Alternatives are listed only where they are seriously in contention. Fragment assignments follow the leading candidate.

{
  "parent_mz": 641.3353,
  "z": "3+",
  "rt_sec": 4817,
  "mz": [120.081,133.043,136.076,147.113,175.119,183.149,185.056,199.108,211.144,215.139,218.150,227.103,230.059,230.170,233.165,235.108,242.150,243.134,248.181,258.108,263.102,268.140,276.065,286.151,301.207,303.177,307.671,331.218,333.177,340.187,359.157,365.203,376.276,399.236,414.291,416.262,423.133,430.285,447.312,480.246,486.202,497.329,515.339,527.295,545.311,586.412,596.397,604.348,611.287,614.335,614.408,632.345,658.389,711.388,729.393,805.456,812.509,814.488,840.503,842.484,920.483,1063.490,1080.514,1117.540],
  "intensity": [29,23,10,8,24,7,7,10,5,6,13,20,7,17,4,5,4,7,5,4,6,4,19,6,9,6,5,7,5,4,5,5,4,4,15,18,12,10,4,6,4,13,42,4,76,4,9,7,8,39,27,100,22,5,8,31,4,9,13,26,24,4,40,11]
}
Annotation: 175.119 (y1), 303.177 (y2), 416.262 (y3), 658.389 (y5), 805.456 (y6), 920.483 (y7), 1080.514 (y8), 331.218 (b1), 430.285 (b2), 545.311 (b3), 632.345 (b4), 729.393 (b5), 842.484 (b6), 1117.540 (b8), 286.151 (y2-NH3), 399.236 (y3-NH3), 527.295 (y4-H2O), 1063.490 (y8-NH3), 614.335 (b4-H2O), 711.388 (b5-H2O), 604.348 (a4), 814.488 (a6), 183.149 (internal-PI-CO), 211.144 (internal-PI), 215.139 (internal-LE-CO), 235.108 (internal-DF-CO), 242.150 (internal-LQ), 243.134 (internal-LE), 263.102 (internal-DF), 276.065 (internal-C[Carbamidomethyl]D), 423.133 (internal-C[Carbamidomethyl]DF), 486.202 (internal-PIC[Carbamidomethyl]D), 120.081 (immonium F), 133.043 (immonium C(cam)), 230.170 (tag ion)
Proposed sequence: [TMT6plex]-TVDSPIC[Carbamidomethyl]DFLELQR
Posterior probability: 0.99
PTMs: a TMT 6/10/11-plex tag on the N-terminus and carbamidomethylation on C7; Molecular formula: C81[13C]4H137N20[15N]O27S; Theoretical neutral mass: 1920.9818 Da; Precursor mass error: +1.2 ppm; Explained intensity: 70%; Taxon: Homo sapiens; Order not shown by the fragments: L10-E11

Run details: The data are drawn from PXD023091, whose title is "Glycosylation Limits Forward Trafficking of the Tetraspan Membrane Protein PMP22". The sample derives from Homo sapiens. Conditions of this sample: strain: HEK293; material: cell lysate; treatment: anti-myc co-immunoprecipitation (PMP22 bait); extract: anti-myc immunoprecipitate; method: TMT 6-plex, MudPIT LC-MS/MS. Cleavage enzyme: trypsin. For these spectra the fragmentation method was HCD.